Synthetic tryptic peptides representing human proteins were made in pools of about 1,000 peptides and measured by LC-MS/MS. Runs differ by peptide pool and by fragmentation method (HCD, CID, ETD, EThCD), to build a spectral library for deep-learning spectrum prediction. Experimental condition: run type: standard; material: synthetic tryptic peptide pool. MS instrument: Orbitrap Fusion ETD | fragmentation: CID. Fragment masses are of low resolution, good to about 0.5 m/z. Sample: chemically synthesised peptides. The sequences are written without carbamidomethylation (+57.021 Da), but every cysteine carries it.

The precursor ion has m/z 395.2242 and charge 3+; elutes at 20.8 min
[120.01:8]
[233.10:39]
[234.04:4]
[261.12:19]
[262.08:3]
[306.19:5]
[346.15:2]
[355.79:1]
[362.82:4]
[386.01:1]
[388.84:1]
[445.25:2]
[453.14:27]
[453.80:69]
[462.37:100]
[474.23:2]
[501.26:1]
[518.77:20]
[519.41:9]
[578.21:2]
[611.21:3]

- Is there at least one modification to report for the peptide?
  No modification to report.

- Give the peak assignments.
  y3: 346.15
y4: 474.23
y5: 611.21
y5++: 306.19
y6++: 362.82
y8++: 462.37
y9++: 518.77
b2: 261.12
b9++: 519.41
a2: 233.10
imm(F): 120.01

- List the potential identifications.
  {"FLQAIHQAQK": "near certain, 99%"}

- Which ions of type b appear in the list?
  b2 and b9.